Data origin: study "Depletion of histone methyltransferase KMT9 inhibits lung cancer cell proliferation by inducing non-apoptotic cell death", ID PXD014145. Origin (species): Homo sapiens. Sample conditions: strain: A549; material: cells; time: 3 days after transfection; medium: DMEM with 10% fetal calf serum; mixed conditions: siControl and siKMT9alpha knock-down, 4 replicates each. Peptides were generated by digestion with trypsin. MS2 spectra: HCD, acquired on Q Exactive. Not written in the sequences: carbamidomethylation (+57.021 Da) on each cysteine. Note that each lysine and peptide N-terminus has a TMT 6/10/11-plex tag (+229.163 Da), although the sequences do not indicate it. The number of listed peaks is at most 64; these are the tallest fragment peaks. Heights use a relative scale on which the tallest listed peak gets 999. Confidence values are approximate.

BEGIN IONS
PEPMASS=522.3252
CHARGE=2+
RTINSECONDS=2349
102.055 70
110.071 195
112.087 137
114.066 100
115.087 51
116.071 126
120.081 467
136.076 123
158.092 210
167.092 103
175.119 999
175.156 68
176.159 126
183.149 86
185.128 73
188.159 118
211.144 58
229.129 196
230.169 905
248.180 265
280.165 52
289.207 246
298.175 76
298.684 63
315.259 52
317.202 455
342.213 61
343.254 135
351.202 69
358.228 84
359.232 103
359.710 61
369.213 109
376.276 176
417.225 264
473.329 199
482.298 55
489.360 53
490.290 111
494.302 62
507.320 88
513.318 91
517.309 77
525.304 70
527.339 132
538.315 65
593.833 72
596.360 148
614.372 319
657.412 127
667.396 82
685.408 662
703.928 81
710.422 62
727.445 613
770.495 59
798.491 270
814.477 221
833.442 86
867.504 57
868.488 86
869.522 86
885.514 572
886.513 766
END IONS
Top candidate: SPLSALAR (prob. 0.99)
Modified residues: only the fixed ones | Calculated mass: 1042.6338 Da | Mass error: +2.0 ppm | Share of listed intensity explained: 53% | Cleavages seen: 6 of 7 | Protein match: Myb-binding protein 1A (MYBBP1A, Q9BQG0) | Species: Homo sapiens | Measured neutral mass: 1042.636 Da | Stretches of unproven order: P2-L3
Fragment matches:
112.087	immonium R-NH3
158.092	y1-NH3+
175.119	y1+
229.129	y2-NH3+
230.169	intact tag
280.165	PLS-H2O internal
289.207	a1+
298.175	PLS internal
317.202	b1+
342.213	y3-NH3+
369.213	PLSA internal
482.298	PLSAL internal
513.318	p-H2O++
517.309	y5+
527.339	b3+
596.360	b4-H2O+
614.372	b4+
657.412	a5+
667.396	b5-H2O+
685.408	b5+
710.422	y7-NH3+
727.445	y7+
770.495	a6+
798.491	b6+
869.522	b7+